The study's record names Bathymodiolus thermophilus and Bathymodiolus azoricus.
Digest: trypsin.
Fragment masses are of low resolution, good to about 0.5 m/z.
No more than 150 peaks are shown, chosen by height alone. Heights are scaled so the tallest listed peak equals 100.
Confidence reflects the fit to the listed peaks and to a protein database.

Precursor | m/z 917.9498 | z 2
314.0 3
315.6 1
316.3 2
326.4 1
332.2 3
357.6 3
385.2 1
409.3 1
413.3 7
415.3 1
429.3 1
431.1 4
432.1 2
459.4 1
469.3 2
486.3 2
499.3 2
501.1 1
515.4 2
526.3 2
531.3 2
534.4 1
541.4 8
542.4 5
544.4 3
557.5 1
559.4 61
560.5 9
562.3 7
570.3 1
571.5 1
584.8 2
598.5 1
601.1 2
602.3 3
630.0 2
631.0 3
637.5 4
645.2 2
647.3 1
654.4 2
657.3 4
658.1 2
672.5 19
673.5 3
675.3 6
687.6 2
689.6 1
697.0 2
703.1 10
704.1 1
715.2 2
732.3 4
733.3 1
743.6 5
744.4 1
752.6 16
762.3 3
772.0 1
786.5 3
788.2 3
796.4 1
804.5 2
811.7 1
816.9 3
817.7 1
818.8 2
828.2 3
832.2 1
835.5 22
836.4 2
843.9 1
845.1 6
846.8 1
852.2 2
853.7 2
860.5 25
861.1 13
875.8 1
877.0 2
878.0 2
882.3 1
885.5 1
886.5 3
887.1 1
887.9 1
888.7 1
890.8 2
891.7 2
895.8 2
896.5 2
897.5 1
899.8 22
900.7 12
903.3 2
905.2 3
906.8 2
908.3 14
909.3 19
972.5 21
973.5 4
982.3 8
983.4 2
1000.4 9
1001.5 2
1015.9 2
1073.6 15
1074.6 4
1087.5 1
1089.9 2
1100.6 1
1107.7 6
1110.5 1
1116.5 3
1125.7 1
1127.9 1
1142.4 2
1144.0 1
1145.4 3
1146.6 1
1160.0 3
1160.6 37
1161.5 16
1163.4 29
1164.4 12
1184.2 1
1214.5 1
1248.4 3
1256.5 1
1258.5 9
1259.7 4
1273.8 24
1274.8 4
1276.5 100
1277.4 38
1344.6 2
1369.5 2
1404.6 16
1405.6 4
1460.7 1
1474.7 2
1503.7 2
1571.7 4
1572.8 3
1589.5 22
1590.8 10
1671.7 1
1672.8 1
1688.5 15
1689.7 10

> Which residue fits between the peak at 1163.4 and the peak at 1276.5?
The separation is 113.1, consistent with leucine or isoleucine (L/I) at residue mass 113.1.

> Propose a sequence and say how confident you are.
DSEVMLSTHYLPSEVK (high)

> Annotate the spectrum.
314.0 = b3-H2O, 332.2 = b3, 413.3 = b4-H2O, 431.1 = b4, 541.4 = y5-H2O, 544.4 = b5-H2O, 559.4 = y5, 560.5 = y5 13C, 562.3 = b5, 637.5 = y11^2+, 657.3 = b6-H2O, 672.5 = y6, 673.5 = y6 13C, 675.3 = b6, 703.1 = y12^2+, 752.6 = y13^2+, 762.3 = b7, 816.9 = y14^2+, 835.5 = y7, 836.4 = y7 13C, 860.5 = y15^2+, 909.3 = prec-H2O^2+, 972.5 = y8, 973.5 = y8 13C, 982.3 = b9-H2O, 983.4 = b9-H2O 13C, 1000.4 = b9, 1001.5 = b9 13C, 1073.6 = y9, 1074.6 = y9 13C, 1145.4 = b10-H2O, 1146.6 = b10-H2O 13C, 1160.6 = y10, 1161.5 = y10 13C, 1163.4 = b10, 1164.4 = b10 13C, 1258.5 = b11-H2O, 1259.7 = b11-H2O 13C, 1273.8 = y11, 1274.8 = y11 13C, 1276.5 = b11, 1277.4 = b11 13C, 1404.6 = y12, 1405.6 = y12 13C, 1571.7 = b14-H2O, 1572.8 = b14-H2O 13C, 1589.5 = b14, 1688.5 = b15, 1689.7 = b15 13C

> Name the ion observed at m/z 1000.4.
That's b9 at m/z 1000.4, in other words the first 9 residues (DSEVMLSTH), charge 1+.

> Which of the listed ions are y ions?
y5, y6, y7, y8, y9, y10, y11, y12, y13, y14 and y15.

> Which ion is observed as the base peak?
m/z: 1276.5 | Ion: b11 | Description: the first 11 residues (DSEVMLSTHYL), charge 1+

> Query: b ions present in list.
b3, b4, b5, b6, b7, b9, b10, b11, b14 and b15.